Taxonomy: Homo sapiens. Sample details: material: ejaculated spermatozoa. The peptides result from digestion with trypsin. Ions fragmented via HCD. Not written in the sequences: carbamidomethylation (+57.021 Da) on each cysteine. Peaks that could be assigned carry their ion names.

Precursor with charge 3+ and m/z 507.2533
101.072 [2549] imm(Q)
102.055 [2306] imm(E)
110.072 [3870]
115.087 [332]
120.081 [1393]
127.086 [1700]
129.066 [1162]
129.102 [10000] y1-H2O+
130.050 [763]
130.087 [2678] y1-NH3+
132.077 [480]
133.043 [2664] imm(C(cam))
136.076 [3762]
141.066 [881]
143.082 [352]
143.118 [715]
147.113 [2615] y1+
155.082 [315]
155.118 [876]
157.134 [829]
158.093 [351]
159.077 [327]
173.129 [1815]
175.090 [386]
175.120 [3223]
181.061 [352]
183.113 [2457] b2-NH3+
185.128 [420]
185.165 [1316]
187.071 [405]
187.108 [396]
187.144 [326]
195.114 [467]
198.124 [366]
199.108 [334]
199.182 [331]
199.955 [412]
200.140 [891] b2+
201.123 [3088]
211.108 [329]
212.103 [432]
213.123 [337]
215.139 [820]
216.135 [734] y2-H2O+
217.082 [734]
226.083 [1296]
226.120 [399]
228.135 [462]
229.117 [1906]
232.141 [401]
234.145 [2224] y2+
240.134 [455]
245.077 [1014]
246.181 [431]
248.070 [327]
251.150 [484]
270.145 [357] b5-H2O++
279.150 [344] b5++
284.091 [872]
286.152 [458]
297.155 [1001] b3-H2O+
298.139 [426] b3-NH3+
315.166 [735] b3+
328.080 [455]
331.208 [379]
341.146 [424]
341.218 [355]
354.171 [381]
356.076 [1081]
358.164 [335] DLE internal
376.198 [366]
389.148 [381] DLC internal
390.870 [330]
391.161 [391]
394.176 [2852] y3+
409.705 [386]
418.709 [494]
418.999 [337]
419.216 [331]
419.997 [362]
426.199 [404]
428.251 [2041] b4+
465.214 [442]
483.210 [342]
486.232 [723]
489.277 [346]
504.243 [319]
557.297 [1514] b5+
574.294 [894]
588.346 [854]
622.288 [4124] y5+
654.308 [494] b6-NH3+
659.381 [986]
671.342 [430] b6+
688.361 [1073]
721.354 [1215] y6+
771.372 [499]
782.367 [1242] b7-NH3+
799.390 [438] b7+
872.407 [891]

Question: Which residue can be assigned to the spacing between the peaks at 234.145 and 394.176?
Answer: The gap comes to 160.031. The residue that fits is cysteine (C) with carbamidomethylation, residue mass 160.031.

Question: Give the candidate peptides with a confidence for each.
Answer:
1. KADLENQVDLCSK, firm

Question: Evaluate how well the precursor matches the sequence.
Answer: +2.1 ppm, based on a calculated m/z of 507.2522.

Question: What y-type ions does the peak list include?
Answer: y1, y2, y3, y5 and y6.